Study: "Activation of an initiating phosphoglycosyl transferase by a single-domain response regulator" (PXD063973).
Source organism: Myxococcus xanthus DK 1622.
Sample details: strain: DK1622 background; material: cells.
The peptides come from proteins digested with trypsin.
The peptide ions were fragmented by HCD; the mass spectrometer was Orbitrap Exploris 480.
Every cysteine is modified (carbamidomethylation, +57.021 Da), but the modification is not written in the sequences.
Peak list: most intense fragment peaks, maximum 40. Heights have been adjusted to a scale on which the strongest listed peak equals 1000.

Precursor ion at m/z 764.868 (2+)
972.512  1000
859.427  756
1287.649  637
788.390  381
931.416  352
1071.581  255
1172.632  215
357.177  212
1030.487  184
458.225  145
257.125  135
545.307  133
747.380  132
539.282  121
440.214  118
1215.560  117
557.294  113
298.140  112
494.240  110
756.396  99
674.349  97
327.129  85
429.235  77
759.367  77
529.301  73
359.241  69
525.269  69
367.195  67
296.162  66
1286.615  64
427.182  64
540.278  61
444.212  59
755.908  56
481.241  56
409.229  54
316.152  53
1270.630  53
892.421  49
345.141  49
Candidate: ELAGQVGDSFGTYGK [near certain]
Elemental formula: C67H101N17O24
Intensity explained: 16%
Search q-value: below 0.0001
Measured neutral mass: 1527.721 Da
Order not fixed by the main ion series: E1-L2, G4-Q5, G7-D8, S9-F10, G11-T12, Y13-K15
Peaks accounted for: 296.16 b3-H2O, 367.20 y3, 481.24 b5-H2O, 525.27 y5, 759.37 y7, 931.42 y9, 1030.49 y10, 1215.56 y12, 1286.62 y13
Another precursor seems to contribute: LQDTVLANEGEIAR [z=2] - 357.18 b3, 359.24 y3, 458.23 b4, 545.31 y5, 557.29 b5, 674.35 y6, 788.39 y7, 859.43 y8, 972.51 y9, 1071.58 y10, 1172.63 y11, 1287.65 y12